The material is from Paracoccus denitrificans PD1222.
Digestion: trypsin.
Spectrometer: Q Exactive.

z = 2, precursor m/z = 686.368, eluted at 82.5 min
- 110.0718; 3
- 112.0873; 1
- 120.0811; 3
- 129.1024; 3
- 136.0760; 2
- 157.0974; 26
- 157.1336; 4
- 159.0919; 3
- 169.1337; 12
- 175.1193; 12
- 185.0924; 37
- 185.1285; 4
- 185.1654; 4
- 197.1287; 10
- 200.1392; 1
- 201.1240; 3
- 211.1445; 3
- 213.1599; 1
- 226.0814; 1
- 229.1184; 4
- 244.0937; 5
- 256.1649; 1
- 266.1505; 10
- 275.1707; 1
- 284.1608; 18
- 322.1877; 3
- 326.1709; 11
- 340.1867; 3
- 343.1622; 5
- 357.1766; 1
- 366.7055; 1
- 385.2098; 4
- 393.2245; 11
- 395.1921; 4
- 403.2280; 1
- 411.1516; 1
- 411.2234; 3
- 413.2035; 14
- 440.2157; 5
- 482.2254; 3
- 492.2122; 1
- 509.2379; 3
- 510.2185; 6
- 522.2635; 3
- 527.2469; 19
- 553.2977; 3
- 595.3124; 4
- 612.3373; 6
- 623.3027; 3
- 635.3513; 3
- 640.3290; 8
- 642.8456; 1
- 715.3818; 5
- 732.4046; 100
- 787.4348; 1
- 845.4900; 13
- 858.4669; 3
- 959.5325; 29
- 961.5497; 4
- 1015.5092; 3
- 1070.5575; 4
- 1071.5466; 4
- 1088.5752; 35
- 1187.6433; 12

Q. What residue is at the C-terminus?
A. Arginine [R].

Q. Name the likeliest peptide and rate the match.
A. SPVENIPLEAFR
Estimated confidence: 99%

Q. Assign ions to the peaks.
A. 112.0873 imm. R-NH3; 120.0811 imm. F; 157.0974 a2; 169.1337 PV-CO internal; 175.1193 y1; 185.0924 b2; 197.1287 PV internal; 201.1240 VE-CO internal; 211.1445 IP internal; 226.0814 EN-H2O internal; 229.1184 VE internal; 244.0937 EN internal; 256.1649 a3; 266.1505 b3-H2O; 284.1608 b3; 322.1877 y2; 326.1709 PVE internal; 340.1867 PLE internal; 343.1622 VEN internal; 357.1766 ENI internal; 366.7055 y6 2+; 385.2098 a4; 393.2245 y3; 395.1921 b4-H2O; 411.2234 PLEA internal; 413.2035 b4; 440.2157 PVEN internal; 509.2379 b5-H2O; 510.2185 b5-NH3; 522.2635 y4; 527.2469 b5; 553.2977 PVENI internal; 612.3373 a6; 623.3027 b6-NH3; 635.3513 y5; 640.3290 b6; 642.8456 y11 2+; 715.3818 y6-NH3; 732.4046 y6; 845.4900 y7; 959.5325 y8; 1070.5575 y9-H2O; 1071.5466 y9-NH3; 1088.5752 y9; 1187.6433 y10